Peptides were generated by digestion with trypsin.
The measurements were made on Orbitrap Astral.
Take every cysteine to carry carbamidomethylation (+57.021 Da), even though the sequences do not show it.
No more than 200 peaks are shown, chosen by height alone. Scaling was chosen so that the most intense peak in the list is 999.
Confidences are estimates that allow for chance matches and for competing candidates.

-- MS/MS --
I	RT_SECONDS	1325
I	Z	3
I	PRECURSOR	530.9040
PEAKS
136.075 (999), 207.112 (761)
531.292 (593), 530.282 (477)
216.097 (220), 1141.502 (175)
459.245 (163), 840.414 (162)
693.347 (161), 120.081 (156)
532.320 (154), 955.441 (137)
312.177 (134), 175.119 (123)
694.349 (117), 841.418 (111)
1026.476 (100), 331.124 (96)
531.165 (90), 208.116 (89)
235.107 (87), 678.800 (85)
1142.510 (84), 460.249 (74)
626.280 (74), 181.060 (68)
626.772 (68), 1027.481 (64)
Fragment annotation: imm. F = 120.081, imm. Y = 136.075, y1 = 175.119, a2 = 207.112, a2 M+1 = 208.116, SQ internal = 216.097, b2 = 235.107, y2 = 312.177, SQD internal = 331.124, y3 = 459.245, y3 M+1 = 460.249, y10-H2O^2 = 626.280, y10-NH3^2 = 626.772, y11^2 = 678.800, y5 = 693.347, y5 M+1 = 694.349, y6 = 840.414, y6 M+1 = 841.418, y7 = 955.441, y8 = 1026.476, y8 M+1 = 1027.481, y9 = 1141.502, y9 M+1 = 1142.510
Sequences that fit:
1) AYSQDADFYAFHR [0.99]
Modified residues: none
Theoretical neutral mass: 1589.6899 Da
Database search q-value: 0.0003